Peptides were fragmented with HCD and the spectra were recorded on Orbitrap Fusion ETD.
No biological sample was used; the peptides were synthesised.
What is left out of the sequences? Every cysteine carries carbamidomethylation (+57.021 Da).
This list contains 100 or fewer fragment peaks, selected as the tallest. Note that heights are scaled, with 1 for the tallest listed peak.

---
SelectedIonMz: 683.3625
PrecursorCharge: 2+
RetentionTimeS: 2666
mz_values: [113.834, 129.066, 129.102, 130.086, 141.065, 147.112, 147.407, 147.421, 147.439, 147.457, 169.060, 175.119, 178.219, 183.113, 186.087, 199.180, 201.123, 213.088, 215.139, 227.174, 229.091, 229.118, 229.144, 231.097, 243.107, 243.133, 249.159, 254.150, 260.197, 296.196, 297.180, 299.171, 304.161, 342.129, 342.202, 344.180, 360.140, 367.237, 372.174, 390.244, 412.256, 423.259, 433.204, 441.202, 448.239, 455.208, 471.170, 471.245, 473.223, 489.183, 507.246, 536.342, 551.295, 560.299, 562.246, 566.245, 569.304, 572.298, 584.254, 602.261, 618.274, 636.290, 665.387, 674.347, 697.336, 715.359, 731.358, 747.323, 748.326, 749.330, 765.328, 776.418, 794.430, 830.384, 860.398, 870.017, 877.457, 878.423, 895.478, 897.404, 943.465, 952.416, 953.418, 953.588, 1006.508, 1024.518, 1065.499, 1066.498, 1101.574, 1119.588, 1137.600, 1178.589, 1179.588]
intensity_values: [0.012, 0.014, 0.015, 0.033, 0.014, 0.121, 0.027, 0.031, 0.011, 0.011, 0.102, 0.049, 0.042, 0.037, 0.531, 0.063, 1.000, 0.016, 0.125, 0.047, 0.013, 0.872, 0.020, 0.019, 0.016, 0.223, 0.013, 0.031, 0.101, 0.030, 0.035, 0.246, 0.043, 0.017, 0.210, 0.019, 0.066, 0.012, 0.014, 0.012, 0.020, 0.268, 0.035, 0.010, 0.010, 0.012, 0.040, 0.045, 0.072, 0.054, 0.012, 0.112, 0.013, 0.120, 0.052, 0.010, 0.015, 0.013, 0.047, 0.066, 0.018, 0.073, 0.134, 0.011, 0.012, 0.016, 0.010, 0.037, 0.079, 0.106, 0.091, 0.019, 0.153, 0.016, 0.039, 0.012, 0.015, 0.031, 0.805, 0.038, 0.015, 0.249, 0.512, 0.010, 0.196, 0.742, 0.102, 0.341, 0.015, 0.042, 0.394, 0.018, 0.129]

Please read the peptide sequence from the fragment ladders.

A precursor at m/z 683.3625 with charge 2+ means a neutral mass of 1364.710 Da.

The y series goes from the C-terminus, and its starting value is water plus a proton (19.018):
y1 147.112: +128.094 = K
y2 260.197: +113.085 = L/I
y3 423.259: +163.062 = Y
y4 536.342: +113.083 = L/I
y5 665.387: +129.045 = E
y6 794.430: +129.043 = E
y7 895.478: +101.048 = T
y8 1024.518: +129.040 = E
y9 1137.600: +113.082 = L/I
Step from the last y ion to MH+: 228.12 = perhaps D + L/I, or E + V (order unknown)

In the b series, reading runs from the N-terminus and begins at a proton (1.007):
b2 229.118: +228.111 = perhaps D + L/I, or E + V, or M + P (order unknown)
b3 342.202: +113.084 = L/I
b4 471.245: +129.043 = E
b5 572.298: +101.053 = T
b7 830.384: +258.086 = a gap consistent with E + E
b8 943.465: +113.081 = L/I
Delta (MH+ - H2O - last b): 404.24 = residues not identified by this step

Sequence with mass gaps: {228.111}LETEELYLK. L = Leu or Ile.

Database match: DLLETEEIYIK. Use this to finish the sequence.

228.111: DL, 228.111 by calculation
Total: 1364.708 Da calculated, 1364.710 Da from the precursor.

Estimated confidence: 0.99
Annotated peaks: a2 (201.123); b2 (229.118); y7 (895.478); y8 (1024.518); y9 (1137.600); y3 (423.259); internal LE (243.133); b3 (342.202); y8-H2O (1006.508); y6 (794.430); y5 (665.387); internal LE-CO (215.139); y1 (147.112); y9-H2O^2 (560.299); y4 (536.342); y2 (260.197); internal LETE (473.223); internal ETE (360.140); internal LL-CO (199.180); internal ETEE (489.183); internal LL (227.174); b4 (471.245); y9-H2O (1119.588); y1-NH3 (130.086); y6-H2O (776.418); internal LET (344.180); internal ET (231.097); internal ETE-H2O (342.129); internal ET-H2O (213.088); b7 (830.384); y1-H2O (129.102); y7-H2O (877.457); y9^2 (569.304); b8 (943.465); internal EEI (372.174); b5 (572.298); internal IYI (390.244); precursor-H2O^2 (674.347); y7^2 (448.239)